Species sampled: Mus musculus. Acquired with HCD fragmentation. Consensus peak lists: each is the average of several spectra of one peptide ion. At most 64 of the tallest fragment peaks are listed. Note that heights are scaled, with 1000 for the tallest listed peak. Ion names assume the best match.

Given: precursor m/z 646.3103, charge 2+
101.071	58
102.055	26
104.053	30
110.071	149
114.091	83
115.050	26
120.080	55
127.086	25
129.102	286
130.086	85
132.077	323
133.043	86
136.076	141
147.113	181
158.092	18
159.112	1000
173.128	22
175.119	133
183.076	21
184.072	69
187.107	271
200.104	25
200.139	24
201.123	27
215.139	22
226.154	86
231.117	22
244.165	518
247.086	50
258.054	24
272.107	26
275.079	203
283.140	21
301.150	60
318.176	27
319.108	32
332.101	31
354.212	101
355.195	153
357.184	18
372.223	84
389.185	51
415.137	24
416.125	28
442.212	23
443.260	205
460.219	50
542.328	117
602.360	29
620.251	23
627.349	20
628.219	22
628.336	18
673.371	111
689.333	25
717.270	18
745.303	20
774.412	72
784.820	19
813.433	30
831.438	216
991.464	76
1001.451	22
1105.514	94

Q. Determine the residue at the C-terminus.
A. It is lysine (K).

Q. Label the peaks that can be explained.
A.
147.113  y1 +K
244.165  y2 +P
372.223  y3 +Q
443.260  y4 +A
542.328  y5 +V
673.371  y6 +M
774.412  y7 +T
831.438  y8 +G
991.464  y9 +C(cam)
1105.514  y10 +N
187.107  b2 +SV
301.150  b3 +N
129.102  y1-H2O
130.086  y1-NH3
226.154  y2-H2O
354.212  y3-H2O
355.195  y3-NH3
813.433  y8-H2O
283.140  b3-H2O
159.112  a2
200.104  int. AQ
231.117  int. MV
247.086  int. NC(cam)-CO
275.079  int. NC(cam)
319.108  int. C(cam)GT
332.101  int. NC(cam)G
389.185  int. GTMV
101.071  imm Q
104.053  imm M
133.043  imm C(cam)

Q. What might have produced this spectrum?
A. {"SVNC(cam)GTMVAQPK": "99%"}